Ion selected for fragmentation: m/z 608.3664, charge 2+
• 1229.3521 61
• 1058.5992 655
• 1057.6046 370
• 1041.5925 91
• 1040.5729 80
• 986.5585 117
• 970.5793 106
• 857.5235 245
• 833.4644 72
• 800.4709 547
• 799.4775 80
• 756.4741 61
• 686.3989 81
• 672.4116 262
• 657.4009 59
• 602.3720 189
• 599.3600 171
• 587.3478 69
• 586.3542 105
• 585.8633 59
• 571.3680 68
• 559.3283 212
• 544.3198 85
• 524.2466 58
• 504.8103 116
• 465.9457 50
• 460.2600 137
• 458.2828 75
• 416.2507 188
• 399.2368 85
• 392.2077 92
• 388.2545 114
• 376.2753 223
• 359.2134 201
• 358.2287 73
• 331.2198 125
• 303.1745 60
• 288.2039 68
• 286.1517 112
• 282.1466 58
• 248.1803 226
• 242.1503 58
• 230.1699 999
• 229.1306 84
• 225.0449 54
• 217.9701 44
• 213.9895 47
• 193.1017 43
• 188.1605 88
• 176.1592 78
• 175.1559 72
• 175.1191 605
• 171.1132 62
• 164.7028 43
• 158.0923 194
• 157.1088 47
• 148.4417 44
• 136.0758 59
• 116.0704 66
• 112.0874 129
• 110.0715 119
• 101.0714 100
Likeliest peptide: (+229.16)-ETVLQLGAR - 0.99
Calculated monoisotopic mass: 1214.7186 Da
Precursor mass error: -0.3 ppm
Intensity explained: 52%
Bond coverage: 8 of 8
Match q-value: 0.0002
Organism: Gallus gallus
Peak labels: y1+ at 175.1191 | y3+ at 303.1745 | y5+ at 544.3198 | y6+ at 657.4009 | y7+ at 756.4741 | y8+ at 857.5235 | b1+ at 359.2134 | b2+ at 460.2600 | b3+ at 559.3283 | b4+ at 672.4116 | b5+ at 800.4709 | b7+ at 970.5793 | y1-H2O+ at 157.1088 | y1-NH3+ at 158.0923 | y2-NH3+ at 229.1306 | y3-NH3+ at 286.1517 | y4-NH3+ at 399.2368 | a1+ at 331.2198 | precursor-H2O++ at 599.3600 | int. LGA at 242.1503 | imm. Q at 101.0714 | imm. R-NH3 at 112.0874 | intact tag at 230.1699

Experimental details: Source species: Gallus gallus. Recorded for this sample: strain: specific-pathogen-free chicken; material: bursa of Fabricius; fraction: 5. Proteolytic enzyme: trypsin. Instrument: Q Exactive Plus (fragmentation by HCD).